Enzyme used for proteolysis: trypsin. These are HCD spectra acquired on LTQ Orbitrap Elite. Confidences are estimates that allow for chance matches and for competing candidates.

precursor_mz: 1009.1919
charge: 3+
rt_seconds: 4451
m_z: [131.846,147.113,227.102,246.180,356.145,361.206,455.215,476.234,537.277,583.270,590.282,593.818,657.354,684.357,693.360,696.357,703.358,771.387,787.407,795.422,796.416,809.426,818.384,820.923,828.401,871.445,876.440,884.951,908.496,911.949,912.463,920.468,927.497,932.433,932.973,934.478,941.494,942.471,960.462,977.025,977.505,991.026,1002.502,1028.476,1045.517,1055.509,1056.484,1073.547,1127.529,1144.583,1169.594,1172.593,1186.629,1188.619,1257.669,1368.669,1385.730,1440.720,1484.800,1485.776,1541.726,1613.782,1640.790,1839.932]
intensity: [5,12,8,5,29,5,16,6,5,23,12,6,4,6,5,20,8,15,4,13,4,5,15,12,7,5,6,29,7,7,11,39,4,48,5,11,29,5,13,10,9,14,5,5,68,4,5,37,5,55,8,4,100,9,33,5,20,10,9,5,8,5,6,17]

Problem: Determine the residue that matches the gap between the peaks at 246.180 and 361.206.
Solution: The distance between the peaks is 115.026, which fits the residue mass of aspartate (D), 115.027.

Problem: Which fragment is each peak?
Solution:
m/z 147.113: y1
m/z 246.180: y2
m/z 361.206: y3
m/z 476.234: y4
m/z 590.282: y5
m/z 703.358: y6
m/z 818.384: y7
m/z 932.433: y8
m/z 1045.517: y9
m/z 1144.583: y10
m/z 1257.669: y11
m/z 1385.730: y12
m/z 693.360: y12 2+
m/z 1484.800: y13
m/z 1839.932: y16
m/z 920.468: y16 2+
m/z 657.354: b6
m/z 960.462: b9
m/z 1073.547: b10
m/z 537.277: b10 2+
m/z 1186.629: b11
m/z 593.818: b11 2+
m/z 771.387: b14 2+
m/z 820.923: b15 2+
m/z 884.951: b16 2+
m/z 941.494: b17 2+
m/z 991.026: b18 2+
m/z 684.357: y12-H2O 2+
m/z 911.949: y16-NH3 2+
m/z 828.401: b8-NH3
m/z 1169.594: b11-NH3
m/z 876.440: b16-NH3 2+
m/z 932.973: b17-NH3 2+
m/z 227.102: int(PE)
m/z 356.145: int(PEE)
m/z 455.215: int(PEEV)
m/z 583.270: int(PEEVQ)
m/z 696.357: int(PEEVQL)

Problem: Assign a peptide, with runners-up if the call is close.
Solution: IATNKESTDILPEEVQLVLNDLNDDVK
Certainty: 99%

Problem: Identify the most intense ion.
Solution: The identity of the m/z 1186.629 peak is b11: the first 11 residues (IATNKESTDIL), charge 1+.